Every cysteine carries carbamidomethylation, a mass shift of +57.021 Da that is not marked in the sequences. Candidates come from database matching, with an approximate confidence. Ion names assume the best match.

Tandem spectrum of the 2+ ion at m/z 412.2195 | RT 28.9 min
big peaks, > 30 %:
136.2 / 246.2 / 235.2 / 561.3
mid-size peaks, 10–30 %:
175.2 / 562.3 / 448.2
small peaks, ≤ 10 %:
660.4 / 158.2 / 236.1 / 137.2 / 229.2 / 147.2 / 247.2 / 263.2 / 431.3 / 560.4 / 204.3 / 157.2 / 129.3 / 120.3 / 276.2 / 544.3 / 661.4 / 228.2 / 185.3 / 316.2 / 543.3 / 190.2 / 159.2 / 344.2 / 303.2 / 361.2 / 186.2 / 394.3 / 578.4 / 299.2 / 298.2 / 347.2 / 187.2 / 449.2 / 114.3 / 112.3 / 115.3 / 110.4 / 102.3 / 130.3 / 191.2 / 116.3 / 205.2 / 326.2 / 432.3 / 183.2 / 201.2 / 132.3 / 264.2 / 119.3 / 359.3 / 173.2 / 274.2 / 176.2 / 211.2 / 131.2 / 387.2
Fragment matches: 120.3 = immonium F | 129.3 = y1-H2O | 157.2 = b2-H2O | 158.2 = b2-NH3 | 175.2 = b2 | 204.3 = y2 | 228.2 = b3-H2O | 246.2 = b3 | 303.2 = y3 | 431.3 = y5 | 560.4 = y6-H2O | 578.4 = y6 | 660.4 = b8-NH3 | 661.4 = b8-NH3 13C
Hits:
* SSAFGAVGK (prob. 98%)
Mods: none
Chemical formula: C36H58N10O12
Precursor mass error: +1.1 ppm
Cleavages seen: 5 of 8
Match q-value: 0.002
Protein: Glycosomal membrane protein, putative (Tb11.01.3370, Q383C6)
Protein positions: 41-49
Taxon: Trypanosoma brucei

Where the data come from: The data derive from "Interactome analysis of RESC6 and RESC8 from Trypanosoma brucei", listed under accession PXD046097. The biological material was derived from Trypanosoma brucei. Sample conditions: strain: procyclic form 29-13; material: mitochondrial extract; extract: streptavidin pulldown of biotinylated proteins; genotype: RESC6-TurboID, RESC14 RNAi. The enzyme used for digestion was trypsin. The fragmentation method was HCD, and the measurements were made on Orbitrap Fusion Lumos. Fragment m/z values are accurate only to about 0.5.